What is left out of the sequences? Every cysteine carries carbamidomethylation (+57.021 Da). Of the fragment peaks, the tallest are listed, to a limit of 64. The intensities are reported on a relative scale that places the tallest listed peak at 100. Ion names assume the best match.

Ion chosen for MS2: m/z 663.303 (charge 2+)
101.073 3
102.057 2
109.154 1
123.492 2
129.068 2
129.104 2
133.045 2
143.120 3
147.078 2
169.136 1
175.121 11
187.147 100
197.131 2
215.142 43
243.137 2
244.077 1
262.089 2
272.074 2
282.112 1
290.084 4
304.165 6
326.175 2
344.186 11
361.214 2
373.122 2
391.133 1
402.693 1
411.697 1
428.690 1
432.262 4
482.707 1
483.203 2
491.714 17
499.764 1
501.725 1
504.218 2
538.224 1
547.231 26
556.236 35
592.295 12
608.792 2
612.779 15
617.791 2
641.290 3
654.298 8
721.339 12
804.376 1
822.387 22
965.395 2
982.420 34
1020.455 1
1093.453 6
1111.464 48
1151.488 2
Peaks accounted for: 175.121 = y1 +R, 304.165 = y2 +E, 432.262 = y3 +K, 592.295 = y4 +C, 721.339 = y5 +E, 822.387 = y6 +T, 411.697 = y6^2+, 982.420 = y7 +C, 491.714 = y7^2+, 1111.464 = y8 +E, 556.236 = y8^2+, 612.779 = y9^2+ +L, 215.142 = b2 +TL, 344.186 = b3 +E, 504.218 = b4 +C, 1151.488 = b9, 804.376 = y6-18, 402.693 = y6-18^2+, 965.395 = y7-17, 482.707 = y7-18^2+, 483.203 = y7-17^2+, 1093.453 = y8-18, 547.231 = y8-18^2+, 197.131 = b2-18, 326.175 = b3-18, 187.147 = a2, 654.298 = prec-18^2+, 243.137 = int. LE, 244.077 = int. CT-18, 262.089 = int. CT, 272.074 = int. EC-18, 290.084 = int. EC, 373.122 = int. ECT-18, 391.133 = int. ECT, 102.057 = imm(E), 133.045 = imm(C(cam))
Best hit: TLECTECKER
Reliability: confident
PTMs: only the fixed ones
Matched intensity: 93%
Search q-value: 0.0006
Precursor neutral mass: 1324.591 Da
Peptide ends: one end was not made by the enzyme
Residues the ladder does not order: none

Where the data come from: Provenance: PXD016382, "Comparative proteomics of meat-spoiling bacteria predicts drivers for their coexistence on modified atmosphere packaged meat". Experimental condition: material: bacterial cells; medium: meat simulation medium; time: exponential growth phase. The digest was prepared with trypsin. Instrument: Q Exactive HF-X (fragmentation by HCD).